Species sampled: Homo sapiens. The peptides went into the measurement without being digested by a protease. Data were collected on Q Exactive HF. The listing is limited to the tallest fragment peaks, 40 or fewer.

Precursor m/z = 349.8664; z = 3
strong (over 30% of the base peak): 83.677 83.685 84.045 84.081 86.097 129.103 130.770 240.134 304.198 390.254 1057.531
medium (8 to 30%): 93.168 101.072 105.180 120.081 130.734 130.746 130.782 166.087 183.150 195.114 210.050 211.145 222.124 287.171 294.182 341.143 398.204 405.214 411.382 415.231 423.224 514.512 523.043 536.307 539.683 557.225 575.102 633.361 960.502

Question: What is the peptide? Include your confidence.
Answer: KSAQPIEKF
Assignment confidence: secure
Other contenders: none in contention

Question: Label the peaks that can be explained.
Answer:
| m/z | ion |
|---|---|
| 84.045 | imm. E-H2O |
| 86.097 | imm. L/I |
| 84.081 | imm. K-NH3 |
| 423.224 | y3 |
| 405.214 | y3-H2O |
| 120.081 | imm. F |
| 536.307 | y4 |
| 398.204 | b4-NH3 |
| 294.182 | y2 |
| 415.231 | b4 |
| 633.361 | y5 |
| 287.171 | b3 |
| 166.087 | y1 |
| 101.072 | imm. Q |

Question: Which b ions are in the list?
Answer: b3 and b4.

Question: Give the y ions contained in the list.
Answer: y1, y2, y3, y4 and y5.

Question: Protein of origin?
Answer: Cyclin-dependent kinase 6 (CDK6, Q00534), residues 257 to 265.